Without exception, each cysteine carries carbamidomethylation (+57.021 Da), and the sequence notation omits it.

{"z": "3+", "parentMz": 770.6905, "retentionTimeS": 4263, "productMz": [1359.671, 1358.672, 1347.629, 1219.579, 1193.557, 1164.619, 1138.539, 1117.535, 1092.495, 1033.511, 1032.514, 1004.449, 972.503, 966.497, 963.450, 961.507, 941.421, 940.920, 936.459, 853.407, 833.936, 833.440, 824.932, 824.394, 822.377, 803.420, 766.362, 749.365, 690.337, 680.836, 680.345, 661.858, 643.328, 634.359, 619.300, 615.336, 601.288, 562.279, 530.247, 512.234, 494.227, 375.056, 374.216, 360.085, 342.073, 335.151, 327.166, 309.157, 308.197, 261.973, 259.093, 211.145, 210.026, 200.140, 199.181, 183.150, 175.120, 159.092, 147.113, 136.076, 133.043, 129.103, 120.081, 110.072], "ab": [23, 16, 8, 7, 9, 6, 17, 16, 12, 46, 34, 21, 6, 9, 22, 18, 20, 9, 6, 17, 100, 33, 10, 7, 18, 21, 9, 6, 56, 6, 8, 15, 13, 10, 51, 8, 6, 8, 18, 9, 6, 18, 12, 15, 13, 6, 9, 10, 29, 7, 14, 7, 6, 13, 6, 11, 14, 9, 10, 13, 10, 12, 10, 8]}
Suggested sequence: NNPHPTLDDITECLAGNLCR
Confidence in the match: 0.99
Mods: only the fixed ones
Chemical formula: C94H152N30O34S2
Calculated mass: 2309.0529 Da
Share of listed intensity explained: 26%
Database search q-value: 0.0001
Protein: Aldehyde oxidase 6 (aox6, F1Q5R8)
Location: 134-153
Precursor neutral mass: 2309.050 Da
Peak assignments: imm(H) at 110.07; imm(C(cam)) at 133.04; y1 at 175.12; y2 at 335.15; y4 at 562.28; y5 at 619.30; y6 at 690.34; y7 at 803.42; y8 at 963.45; b9 at 1004.45; y9 at 1092.50; b10 at 1117.54; y10 at 1193.56; b12 at 1347.63

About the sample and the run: Material from Danio rerio was analysed. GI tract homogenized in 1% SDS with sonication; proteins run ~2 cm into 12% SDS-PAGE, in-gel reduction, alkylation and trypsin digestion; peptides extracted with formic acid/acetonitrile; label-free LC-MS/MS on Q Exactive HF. The sample: material: gastrointestinal tract. The digest was prepared with trypsin. Mass spectrometer: Q Exactive HF. Fragmentation method: HCD.